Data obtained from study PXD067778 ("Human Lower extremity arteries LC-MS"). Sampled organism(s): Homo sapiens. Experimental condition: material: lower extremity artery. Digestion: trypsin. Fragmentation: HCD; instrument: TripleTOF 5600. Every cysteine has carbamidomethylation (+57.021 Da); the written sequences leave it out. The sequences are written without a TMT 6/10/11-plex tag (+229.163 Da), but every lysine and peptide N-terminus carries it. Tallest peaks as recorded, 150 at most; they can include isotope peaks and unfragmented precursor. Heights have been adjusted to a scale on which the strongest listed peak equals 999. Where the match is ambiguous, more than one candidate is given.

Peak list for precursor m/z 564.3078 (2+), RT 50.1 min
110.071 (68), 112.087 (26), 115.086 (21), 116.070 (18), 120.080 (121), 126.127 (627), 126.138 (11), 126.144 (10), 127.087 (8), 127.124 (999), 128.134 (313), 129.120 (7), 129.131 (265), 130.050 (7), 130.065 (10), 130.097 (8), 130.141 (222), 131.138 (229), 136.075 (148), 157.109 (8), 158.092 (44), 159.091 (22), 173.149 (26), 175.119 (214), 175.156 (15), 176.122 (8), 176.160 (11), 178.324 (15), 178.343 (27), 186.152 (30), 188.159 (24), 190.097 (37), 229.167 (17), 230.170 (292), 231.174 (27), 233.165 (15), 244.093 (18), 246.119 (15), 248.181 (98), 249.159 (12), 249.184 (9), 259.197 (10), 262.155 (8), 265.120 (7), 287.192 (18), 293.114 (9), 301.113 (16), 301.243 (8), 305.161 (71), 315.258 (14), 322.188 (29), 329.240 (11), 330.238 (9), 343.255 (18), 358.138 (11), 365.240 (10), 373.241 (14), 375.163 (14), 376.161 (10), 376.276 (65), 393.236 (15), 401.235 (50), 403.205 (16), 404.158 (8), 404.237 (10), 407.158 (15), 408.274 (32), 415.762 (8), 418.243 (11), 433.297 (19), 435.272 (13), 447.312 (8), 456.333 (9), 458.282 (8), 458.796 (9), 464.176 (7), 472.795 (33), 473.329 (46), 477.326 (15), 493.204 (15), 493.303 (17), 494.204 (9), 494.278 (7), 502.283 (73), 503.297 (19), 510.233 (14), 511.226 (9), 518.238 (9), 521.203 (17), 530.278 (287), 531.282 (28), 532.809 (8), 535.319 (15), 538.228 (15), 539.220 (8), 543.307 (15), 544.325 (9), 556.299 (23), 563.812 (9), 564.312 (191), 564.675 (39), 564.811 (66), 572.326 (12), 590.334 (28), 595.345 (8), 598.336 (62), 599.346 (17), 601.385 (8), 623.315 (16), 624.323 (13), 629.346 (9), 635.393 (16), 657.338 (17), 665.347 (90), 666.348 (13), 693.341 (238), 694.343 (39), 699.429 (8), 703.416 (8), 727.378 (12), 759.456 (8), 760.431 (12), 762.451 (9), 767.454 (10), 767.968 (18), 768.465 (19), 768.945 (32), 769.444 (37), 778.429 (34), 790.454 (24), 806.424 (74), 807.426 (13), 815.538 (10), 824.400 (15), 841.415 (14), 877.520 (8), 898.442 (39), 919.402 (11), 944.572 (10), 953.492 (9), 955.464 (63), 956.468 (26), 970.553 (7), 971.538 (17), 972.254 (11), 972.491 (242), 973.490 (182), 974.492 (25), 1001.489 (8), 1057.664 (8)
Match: GNEYIFR
ID confidence: firm
Could also be: none found
Mods: only the fixed ones | Molecular formula: C49[13C]4H79N12[15N]O14 | Calculated monoisotopic mass: 1126.5974 Da | Bond coverage: 6 of 6 | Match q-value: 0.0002 | Protein's organism: Homo sapiens | Measured neutral mass: 1126.601 Da | Order not shown by the fragments: none
Peaks accounted for: 112.09 (immonium R-NH3) | 120.08 (immonium F) | 126.13 (reporter) | 127.12 (reporter) | 128.13 (reporter) | 129.13 (reporter) | 130.14 (reporter) | 131.14 (reporter) | 136.08 (immonium Y) | 157.11 (y1-H2O) | 158.09 (y1-NH3) | 175.12 (y1) | 176.12 (y1 iso1) | 230.17 (whole tag) | 231.17 (whole tag iso1) | 244.09 (internal-NE) | 259.20 (a1) | 265.12 (internal-EY-CO) | 287.19 (b1) | 293.11 (internal-EY) | 305.16 (y2-NH3) | 322.19 (y2) | 373.24 (a2) | 401.24 (b2) | 407.16 (internal-NEY) | 418.24 (y3-NH3) | 435.27 (y3) | 502.28 (a3) | 530.28 (b3) | 531.28 (b3 iso1) | 598.34 (y4) | 665.35 (a4) | 666.35 (a4 iso1) | 693.34 (b4) | 694.34 (b4 iso1) | 727.38 (y5) | 778.43 (a5) | 806.42 (b5) | 807.43 (b5 iso1) | 824.40 (y6-NH3) | 841.42 (y6) | 953.49 (b6)